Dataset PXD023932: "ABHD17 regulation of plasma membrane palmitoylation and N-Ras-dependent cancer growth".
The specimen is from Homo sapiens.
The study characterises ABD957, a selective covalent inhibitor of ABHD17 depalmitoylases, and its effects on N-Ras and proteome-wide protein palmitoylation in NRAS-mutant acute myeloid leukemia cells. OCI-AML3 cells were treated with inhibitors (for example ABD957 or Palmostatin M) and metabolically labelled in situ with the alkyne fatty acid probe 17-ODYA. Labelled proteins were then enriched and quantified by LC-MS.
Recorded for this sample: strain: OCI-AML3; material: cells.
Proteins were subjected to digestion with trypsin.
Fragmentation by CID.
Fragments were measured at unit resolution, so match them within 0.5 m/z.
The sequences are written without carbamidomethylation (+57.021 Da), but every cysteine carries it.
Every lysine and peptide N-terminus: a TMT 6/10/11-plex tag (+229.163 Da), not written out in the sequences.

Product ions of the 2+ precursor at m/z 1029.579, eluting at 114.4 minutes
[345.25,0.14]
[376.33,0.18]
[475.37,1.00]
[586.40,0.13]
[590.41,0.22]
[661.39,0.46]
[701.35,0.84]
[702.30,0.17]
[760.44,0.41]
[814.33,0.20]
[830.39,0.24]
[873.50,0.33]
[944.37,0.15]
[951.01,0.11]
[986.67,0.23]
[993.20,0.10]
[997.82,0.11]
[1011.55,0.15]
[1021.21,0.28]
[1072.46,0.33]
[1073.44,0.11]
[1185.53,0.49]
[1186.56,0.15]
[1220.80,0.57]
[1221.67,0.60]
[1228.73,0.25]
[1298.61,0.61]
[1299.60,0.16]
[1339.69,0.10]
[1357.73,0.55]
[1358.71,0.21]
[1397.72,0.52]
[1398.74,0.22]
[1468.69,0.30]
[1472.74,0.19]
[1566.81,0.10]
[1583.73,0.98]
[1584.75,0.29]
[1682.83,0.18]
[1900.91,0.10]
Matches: {"DIQDENQLLVADVK": "99%"}
Share of listed intensity explained: 82%
Bonds covered: 12 of 13
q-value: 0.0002
Species: Homo sapiens
Neutral mass: 2057.143 Da
Order not shown by the fragments: I2-Q3
Peak identities:
- 345.25: b1
- 376.33: y1
- 475.37: y2
- 586.40: b3
- 590.41: y3
- 661.39: y4
- 701.35: b4
- 702.30: b4+i
- 760.44: y5
- 830.39: b5
- 873.50: y6
- 944.37: b6
- 986.67: y7
- 1072.46: b7
- 1073.44: b7+i
- 1185.53: b8
- 1186.56: b8+i
- 1228.73: y9
- 1298.61: b9
- 1299.60: b9+i
- 1339.69: y10-18
- 1357.73: y10
- 1358.71: y10+i
- 1397.72: b10
- 1398.74: b10+i
- 1468.69: b11
- 1472.74: y11
- 1566.81: b12-17
- 1583.73: b12
- 1584.75: b12+i
- 1682.83: b13